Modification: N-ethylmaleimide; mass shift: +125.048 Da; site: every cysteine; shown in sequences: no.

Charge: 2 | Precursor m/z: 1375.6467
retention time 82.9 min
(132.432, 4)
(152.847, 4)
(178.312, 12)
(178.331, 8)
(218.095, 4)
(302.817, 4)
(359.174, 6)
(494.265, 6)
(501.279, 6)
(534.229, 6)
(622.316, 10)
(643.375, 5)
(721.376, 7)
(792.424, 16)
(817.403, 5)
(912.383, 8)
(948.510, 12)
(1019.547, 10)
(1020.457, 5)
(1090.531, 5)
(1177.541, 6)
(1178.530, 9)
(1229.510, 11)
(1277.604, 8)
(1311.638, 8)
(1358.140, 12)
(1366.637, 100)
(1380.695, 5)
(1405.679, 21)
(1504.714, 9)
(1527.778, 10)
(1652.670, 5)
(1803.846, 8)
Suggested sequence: QPAGSQGGTYGGNAVSCAAGVAVQEAFK (90%)
Precursor mass error: +0.8 ppm; Cleavages seen: 9 of 27; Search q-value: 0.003; Neutral mass: 2749.279 Da; Order taken from the database: P2-Y10, G11-V15, S16-A18, G20-V21, E25-K28
Peaks accounted for: {"494.265": "y4", "622.316": "y5", "721.376": "y6", "792.424": "y7", "948.510": "y9", "1019.547": "y10", "1229.510": "b14-NH3", "1311.638": "y27++", "1366.637": "precursor-H2O++", "1405.679": "y13", "1803.846": "y18"}

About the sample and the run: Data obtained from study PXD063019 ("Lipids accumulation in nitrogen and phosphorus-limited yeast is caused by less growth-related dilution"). The study's record names Yarrowia lipolytica and Rhodotorula toruloides. Sample details: strain: IFO0880; material: cells; method: label-free data-dependent acquisition, Orbitrap Fusion Lumos. Enzyme: trypsin. Fragmentation type: HCD.